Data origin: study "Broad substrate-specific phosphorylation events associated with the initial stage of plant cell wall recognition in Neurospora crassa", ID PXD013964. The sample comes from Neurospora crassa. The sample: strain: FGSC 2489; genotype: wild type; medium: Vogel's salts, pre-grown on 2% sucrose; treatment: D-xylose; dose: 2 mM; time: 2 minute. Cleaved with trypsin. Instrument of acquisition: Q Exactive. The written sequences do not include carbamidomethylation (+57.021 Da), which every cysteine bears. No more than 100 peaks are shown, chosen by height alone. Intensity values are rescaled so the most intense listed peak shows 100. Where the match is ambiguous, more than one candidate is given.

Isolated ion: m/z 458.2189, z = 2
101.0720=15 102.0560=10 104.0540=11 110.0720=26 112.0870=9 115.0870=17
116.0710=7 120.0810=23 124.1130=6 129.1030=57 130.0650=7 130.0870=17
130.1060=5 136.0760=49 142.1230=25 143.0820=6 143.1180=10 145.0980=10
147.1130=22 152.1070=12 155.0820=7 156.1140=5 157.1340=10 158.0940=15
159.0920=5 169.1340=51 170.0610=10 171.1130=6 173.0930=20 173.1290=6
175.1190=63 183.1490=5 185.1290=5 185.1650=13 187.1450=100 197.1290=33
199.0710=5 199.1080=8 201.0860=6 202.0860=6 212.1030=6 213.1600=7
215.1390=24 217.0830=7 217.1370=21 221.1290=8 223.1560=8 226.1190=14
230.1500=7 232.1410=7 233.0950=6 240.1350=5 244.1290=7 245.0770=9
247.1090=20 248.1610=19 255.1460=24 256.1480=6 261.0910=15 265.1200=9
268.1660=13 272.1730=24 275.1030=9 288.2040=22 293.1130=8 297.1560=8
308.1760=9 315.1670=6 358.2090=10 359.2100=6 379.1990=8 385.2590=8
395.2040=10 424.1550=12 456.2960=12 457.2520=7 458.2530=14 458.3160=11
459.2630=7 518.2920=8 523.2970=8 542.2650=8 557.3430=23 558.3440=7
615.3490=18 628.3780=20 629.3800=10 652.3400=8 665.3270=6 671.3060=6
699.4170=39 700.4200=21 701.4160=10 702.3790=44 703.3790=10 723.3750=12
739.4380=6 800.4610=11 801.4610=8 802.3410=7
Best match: IMEYMTK (prob. 90%)
Modified residues: none
Chemical formula: C40H66N8O12S2
Bonds covered: 6 of 6
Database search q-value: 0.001
Source protein: Hercynylcysteine sulfoxide lyase (egt-2, A7UX13)
Taxon: Neurospora crassa
Observed mass: 914.423 Da
Identified fragments: y1-H2O at 129.1030, imm(Y) at 136.0760, y1 at 147.1130, a2 at 217.1370, y2 at 248.1610, y1-NH3 at 130.0870, imm(M) at 104.0540, imm(E) at 102.0560, y3 at 379.1990, y4 at 542.2650, y2-H2O at 230.1500, y6 at 802.3410, y5 at 671.3060, y1-H2O+i at 130.1060